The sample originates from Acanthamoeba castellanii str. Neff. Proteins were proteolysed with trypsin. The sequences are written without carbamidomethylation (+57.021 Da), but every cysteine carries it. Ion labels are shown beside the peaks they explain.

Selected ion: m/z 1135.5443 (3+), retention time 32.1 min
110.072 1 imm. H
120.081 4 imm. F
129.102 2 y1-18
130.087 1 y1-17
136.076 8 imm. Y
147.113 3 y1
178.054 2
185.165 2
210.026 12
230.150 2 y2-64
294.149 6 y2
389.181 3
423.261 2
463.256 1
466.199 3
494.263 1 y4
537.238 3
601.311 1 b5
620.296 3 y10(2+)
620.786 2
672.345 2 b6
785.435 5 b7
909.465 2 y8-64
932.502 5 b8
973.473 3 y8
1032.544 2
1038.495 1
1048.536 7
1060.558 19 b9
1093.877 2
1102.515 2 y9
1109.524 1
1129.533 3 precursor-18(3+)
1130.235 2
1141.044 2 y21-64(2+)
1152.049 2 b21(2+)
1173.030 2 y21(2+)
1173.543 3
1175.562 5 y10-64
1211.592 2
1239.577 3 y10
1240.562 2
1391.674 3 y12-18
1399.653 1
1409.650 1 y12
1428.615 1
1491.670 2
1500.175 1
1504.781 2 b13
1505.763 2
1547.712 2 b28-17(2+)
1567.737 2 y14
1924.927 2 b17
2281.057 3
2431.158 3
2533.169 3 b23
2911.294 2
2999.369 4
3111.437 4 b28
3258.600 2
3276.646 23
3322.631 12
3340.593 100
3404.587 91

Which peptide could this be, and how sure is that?
#1 FRAPEALFQPSFLGM[Oxidation]ESAGIHETTYNSIM[Oxidation]K (0.99)

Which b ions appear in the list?
b5, b6, b7, b8, b9, b13, b17, b21, b23 and b28.